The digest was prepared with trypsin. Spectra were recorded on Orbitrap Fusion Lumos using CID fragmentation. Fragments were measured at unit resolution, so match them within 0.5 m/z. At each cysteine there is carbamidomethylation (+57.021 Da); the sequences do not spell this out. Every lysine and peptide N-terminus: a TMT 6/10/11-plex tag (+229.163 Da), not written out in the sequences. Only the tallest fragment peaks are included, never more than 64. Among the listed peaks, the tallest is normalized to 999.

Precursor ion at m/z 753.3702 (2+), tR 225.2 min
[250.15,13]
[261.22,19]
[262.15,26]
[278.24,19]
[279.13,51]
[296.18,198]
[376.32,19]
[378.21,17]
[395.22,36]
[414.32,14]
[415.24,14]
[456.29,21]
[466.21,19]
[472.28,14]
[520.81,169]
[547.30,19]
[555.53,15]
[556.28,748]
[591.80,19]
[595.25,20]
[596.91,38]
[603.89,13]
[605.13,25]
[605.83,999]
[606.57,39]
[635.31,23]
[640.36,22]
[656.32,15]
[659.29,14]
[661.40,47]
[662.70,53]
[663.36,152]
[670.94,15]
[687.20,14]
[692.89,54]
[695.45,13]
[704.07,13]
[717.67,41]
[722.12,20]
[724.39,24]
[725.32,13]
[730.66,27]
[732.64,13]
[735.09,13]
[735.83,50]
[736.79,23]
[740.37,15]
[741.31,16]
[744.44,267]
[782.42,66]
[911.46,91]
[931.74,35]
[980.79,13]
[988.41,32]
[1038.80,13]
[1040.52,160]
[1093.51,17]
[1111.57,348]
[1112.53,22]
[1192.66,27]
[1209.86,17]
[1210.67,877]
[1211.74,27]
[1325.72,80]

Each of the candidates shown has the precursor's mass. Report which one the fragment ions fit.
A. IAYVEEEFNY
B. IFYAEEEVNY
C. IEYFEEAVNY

C. Count the b and y ions that match: 3 for A, 6 for B and 12 for C.

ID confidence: fairly confident
Not ruled out: LEYFEEAVNY - doubtful
Assigned peaks (best match):
ion	m/z
y2 +NY	296.18
y3 +V	395.22
y4 +A	466.21
y6 +EE	724.39
b3 +IEY	635.31
b4 +F	782.42
b5 +E	911.46
b6 +E	1040.52
b7 +A	1111.57
b8 +V	1210.67
y2-NH3	279.13
b8-H2O	1192.66
parent-H2O++	744.44
y6 isotope	725.32
b7 isotope	1112.53
b8 isotope	1211.74